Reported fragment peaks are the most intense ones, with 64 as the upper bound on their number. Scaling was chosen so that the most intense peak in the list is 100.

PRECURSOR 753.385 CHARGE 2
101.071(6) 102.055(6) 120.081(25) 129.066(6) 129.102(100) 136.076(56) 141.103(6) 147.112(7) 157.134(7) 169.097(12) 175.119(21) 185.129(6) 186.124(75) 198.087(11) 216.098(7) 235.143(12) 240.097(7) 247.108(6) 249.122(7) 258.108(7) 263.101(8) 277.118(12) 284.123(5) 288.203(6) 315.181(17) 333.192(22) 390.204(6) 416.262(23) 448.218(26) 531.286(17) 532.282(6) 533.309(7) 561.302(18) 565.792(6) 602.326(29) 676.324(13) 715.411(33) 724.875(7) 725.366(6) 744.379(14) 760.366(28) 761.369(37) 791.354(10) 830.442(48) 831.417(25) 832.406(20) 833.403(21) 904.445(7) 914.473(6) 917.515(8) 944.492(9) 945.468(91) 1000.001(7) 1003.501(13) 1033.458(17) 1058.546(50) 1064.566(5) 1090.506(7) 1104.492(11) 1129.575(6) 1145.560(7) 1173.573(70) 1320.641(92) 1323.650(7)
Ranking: {"GKFDLDDLADQLR": "99%"}
Molecular formula: C65H104N18O23; Calculated monoisotopic mass: 1504.7522 Da; Matched intensity: 60%; Order taken from the database: none
Matched peaks: 101.071 (Imm-Q), 120.081 (Imm-F), 157.134 (int(LA-CO)), 169.097 (b_2-NH3+), 175.119 (y_1+), 185.129 (int(LA)), 186.124 (b_2+), 263.101 (int(FD)), 288.203 (y_2+), 315.181 (b_3-H2O+), 333.192 (b_3+), 416.262 (y_3+), 448.218 (b_4+), 531.286 (y_4+), 533.309 (a_5+), 561.302 (b_5+), 602.326 (y_5+), 676.324 (b_6+), 715.411 (y_6+), 724.875 (y_12++), 744.379 (precursor-H2O++), 791.354 (b_7+), 830.442 (y_7+), 904.445 (b_8+), 945.468 (y_8+), 1058.546 (y_9+), 1090.506 (b_10+), 1173.573 (y_10+), 1320.641 (y_11+)

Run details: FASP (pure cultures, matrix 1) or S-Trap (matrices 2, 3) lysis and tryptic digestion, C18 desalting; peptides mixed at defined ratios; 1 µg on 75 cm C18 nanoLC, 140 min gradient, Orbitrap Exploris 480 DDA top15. Digestion was done with trypsin. MS instrument: Orbitrap Exploris 480 | fragmentation: HCD.